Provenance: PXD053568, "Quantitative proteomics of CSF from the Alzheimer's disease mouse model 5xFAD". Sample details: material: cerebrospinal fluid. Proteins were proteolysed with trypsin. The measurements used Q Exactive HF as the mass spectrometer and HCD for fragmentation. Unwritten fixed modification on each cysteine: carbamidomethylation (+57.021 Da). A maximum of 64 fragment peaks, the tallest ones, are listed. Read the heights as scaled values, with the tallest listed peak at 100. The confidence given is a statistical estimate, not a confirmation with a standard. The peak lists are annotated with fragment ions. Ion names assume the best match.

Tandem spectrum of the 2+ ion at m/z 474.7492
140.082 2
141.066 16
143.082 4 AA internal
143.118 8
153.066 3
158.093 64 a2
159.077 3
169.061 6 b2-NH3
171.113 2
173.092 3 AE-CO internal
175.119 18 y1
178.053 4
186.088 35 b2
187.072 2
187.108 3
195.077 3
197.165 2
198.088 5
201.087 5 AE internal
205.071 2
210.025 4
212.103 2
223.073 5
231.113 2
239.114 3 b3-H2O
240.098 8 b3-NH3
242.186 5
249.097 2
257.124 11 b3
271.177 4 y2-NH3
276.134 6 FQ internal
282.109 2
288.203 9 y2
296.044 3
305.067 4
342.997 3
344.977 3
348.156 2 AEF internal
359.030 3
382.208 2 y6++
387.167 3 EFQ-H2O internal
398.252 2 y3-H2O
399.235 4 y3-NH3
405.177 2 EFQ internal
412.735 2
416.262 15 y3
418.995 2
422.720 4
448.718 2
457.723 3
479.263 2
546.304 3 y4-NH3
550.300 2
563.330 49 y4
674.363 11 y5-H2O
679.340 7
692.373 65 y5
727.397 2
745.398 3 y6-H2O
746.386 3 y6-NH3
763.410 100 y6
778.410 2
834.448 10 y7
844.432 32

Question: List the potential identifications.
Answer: NAAEFQLR - 0.99

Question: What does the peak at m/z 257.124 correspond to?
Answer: Peak m/z 257.124 -> b3: the first 3 residues (NAA), charge 1+.

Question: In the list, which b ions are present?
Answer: b2 and b3.

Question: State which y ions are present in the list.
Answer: y1, y2, y3, y4, y5, y6 and y7.